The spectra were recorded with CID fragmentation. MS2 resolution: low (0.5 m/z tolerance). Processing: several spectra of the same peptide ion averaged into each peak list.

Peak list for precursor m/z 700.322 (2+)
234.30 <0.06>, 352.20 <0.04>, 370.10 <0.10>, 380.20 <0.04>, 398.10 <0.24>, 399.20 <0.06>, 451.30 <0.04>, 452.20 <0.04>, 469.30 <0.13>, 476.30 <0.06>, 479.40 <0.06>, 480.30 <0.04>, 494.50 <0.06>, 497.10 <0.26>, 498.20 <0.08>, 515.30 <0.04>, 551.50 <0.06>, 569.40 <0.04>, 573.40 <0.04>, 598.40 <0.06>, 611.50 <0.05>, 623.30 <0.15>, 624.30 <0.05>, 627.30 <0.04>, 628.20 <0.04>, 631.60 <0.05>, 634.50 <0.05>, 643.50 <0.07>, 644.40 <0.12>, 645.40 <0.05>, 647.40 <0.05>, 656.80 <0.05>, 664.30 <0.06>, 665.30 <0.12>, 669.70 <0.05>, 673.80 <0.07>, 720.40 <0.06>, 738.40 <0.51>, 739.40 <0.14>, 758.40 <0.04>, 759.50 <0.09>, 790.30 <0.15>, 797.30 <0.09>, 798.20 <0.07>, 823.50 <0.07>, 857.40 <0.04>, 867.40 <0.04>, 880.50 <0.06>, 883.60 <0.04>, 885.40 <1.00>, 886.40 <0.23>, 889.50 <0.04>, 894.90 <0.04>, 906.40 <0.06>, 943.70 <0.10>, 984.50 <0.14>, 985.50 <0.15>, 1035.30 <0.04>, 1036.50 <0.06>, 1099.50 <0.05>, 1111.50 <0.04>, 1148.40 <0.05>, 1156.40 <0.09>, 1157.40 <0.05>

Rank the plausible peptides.
ENGDVFDFEISK, 99%

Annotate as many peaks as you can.
y7 = 885.40; y6 = 738.40; b5-H2O = 497.10; b4-H2O = 398.10; y7 13C = 886.40; y5 = 623.30; y8 = 984.50; y6 13C = 739.40; b6-H2O = 644.40; y6 2+ = 370.10; y10 = 1156.40; y4 = 476.30; y6-H2O = 720.40; b8-H2O = 906.40; y5 13C = 624.30; y9 = 1099.50; b10-H2O = 1148.40; b6-H2O 13C = 645.40; y10 13C = 1157.40; b5 = 515.30; y7-H2O = 867.40; b9-H2O = 1035.30

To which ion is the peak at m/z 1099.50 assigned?
The ion at m/z 1099.50 is y9, corresponding to the last 9 residues (DVFDFEISK), charge 1+.